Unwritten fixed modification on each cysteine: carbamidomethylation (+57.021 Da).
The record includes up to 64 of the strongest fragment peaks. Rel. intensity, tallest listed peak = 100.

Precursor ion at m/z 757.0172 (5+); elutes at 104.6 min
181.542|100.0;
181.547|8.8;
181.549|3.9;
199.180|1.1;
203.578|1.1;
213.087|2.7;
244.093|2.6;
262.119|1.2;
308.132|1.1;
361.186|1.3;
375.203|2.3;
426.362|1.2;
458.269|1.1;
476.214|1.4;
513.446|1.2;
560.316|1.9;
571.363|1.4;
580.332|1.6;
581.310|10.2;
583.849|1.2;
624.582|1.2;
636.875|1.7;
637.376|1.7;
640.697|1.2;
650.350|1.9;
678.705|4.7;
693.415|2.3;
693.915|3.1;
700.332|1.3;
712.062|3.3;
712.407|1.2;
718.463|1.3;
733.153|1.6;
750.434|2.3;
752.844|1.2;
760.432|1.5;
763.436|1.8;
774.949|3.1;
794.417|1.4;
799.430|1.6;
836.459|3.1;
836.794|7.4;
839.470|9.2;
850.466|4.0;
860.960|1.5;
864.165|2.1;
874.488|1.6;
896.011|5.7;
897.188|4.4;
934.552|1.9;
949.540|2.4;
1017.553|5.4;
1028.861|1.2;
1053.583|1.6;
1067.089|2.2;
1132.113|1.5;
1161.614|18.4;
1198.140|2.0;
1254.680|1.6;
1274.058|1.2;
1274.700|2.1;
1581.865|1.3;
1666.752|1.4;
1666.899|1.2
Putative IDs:
#1 VATGKLPINHQIIYQ(deam)LQDVFNLLPDVSLQEFVK: 85%
Monoisotopic mass: 3780.0502 Da | Mass error: -0.2 ppm | Explained intensity: 37% | Backbone bonds with an ion: 14 of 32 | Organism: Homo sapiens | Residues the ladder does not order: V1-Q11, Q17-D18, F20-L22, P24-D25, Q29-K33
Explained peaks: y10 1161.614 | y10++ 581.310 | b15++ 839.470 | b22+++ isotope 836.794 | b16++ 896.011 | b18++ 1017.553 | b18+++ 678.705 | y7 850.466 | b22+++ 836.459 | b14++ 774.949 | b13++ isotope 693.915 | y8 949.540 | internal FNL 375.203 | b13++ 693.415 | b19++ 1067.089 | y11 1274.700 | y5 650.350 | y6 763.436 | b12++ isotope 637.376 | b12++ 636.875 | b11++ 580.332 | y15++ 874.488 | b20-NH3++ 1132.113 | internal DVFN 476.214 | internal VFN 361.186

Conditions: Source species: Homo sapiens. The sample: strain: HCT116; material: cells; genotype: RPN11 biotin-TEV tagged knock-in; treatment: in situ SDA UV crosslinking. Digestion was done with trypsin. Instrument for these spectra: Orbitrap Eclipse.